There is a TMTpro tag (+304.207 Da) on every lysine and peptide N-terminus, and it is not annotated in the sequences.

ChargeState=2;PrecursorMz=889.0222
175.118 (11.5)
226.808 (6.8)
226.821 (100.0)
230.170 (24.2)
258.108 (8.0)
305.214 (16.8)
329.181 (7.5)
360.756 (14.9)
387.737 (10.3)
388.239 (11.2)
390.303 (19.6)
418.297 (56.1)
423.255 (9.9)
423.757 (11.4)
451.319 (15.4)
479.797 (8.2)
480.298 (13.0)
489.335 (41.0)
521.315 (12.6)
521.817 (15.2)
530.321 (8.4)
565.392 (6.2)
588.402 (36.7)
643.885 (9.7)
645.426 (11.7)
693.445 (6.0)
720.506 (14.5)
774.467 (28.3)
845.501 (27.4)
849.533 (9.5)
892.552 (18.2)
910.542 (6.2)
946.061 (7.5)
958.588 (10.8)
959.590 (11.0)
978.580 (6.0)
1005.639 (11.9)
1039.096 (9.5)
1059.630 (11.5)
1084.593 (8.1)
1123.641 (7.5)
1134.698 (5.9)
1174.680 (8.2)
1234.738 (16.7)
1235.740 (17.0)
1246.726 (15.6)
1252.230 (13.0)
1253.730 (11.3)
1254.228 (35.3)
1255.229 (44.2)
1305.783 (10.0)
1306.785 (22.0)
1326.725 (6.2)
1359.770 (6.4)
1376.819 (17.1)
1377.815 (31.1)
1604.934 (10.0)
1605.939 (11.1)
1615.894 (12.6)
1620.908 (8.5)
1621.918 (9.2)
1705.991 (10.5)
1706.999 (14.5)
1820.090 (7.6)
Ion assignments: 418.297 is b1; 390.303 is a1; 305.214 is intact tag; 451.319 is y1; 849.533 is y5; 1084.593 is b7; 1326.725 is b9; 978.580 is y6; 693.445 is y3
Top candidate: LFSFEGVELK (prob. 90%)
Modifications: only the fixed ones | Calculated monoisotopic mass: 1776.0319 Da | Source protein: ATP-dependent Clp protease ATP-binding subunit ClpX (clpX, Q6MH12) | Residues: 339-348 | Protein's organism: Bdellovibrio bacteriovorus | Stretches of unproven order: F2-F4, G6-V7, E8-L9
Apparently also in the isolation window: LAVGEALTNIAATQIGDIKR (3+), giving 175.118 is y1; 489.335 is b2; 588.402 is b3; 645.426 is b4; 720.506 is y3; 774.467 is b5; 845.501 is b6; 892.552 is y5; 958.588 is b7; 1005.639 is y6; 1059.630 is b8; 1234.738 is y8; 1305.783 is y9; 1376.819 is y10

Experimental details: The analysed material came from Bdellovibrio bacteriovorus HD100. The sample: strain: HD100 and K-12 MG1655; material: cell pellet; genotype: wild type; medium: Ca/HEPES buffer. The digestion used trypsin. Spectra from Orbitrap Fusion Lumos.